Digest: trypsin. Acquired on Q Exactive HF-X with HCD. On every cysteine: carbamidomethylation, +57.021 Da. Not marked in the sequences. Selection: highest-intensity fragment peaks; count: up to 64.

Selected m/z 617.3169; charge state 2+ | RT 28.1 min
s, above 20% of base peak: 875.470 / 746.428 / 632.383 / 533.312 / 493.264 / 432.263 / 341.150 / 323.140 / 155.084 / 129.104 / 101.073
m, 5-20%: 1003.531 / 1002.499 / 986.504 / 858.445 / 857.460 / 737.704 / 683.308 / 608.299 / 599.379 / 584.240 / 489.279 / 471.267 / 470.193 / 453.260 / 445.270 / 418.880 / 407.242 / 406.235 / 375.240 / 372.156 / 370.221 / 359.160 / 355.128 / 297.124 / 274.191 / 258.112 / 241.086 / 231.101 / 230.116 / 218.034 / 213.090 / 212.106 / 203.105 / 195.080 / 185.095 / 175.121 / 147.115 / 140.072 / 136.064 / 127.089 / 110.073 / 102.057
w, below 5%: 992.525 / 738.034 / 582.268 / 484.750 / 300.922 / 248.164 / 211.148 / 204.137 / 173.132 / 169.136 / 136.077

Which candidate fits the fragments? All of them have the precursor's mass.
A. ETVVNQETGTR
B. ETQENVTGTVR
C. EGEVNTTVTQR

ETQENVTGTVR (B). Matched b and y ion counts: 3 for A, 11 for B and 1 for C.

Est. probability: 99%
Peak labels:
175.121,y1
274.191,y2
375.240,y3
432.263,y4
533.312,y5
632.383,y6
746.428,y7
875.470,y8
1003.531,y9
231.101,b2
359.160,b3
857.460,y8-H2O
858.445,y8-NH3
986.504,y9-NH3
493.264,y9-H2O 2+
213.090,b2-H2O
341.150,b3-H2O
470.193,b4-H2O
584.240,b5-H2O
683.308,b6-H2O
102.057,a1
203.105,a2
212.106,TQ-H2O internal
230.116,TQ internal
258.112,QE internal
372.156,QEN internal
101.073,immonium Q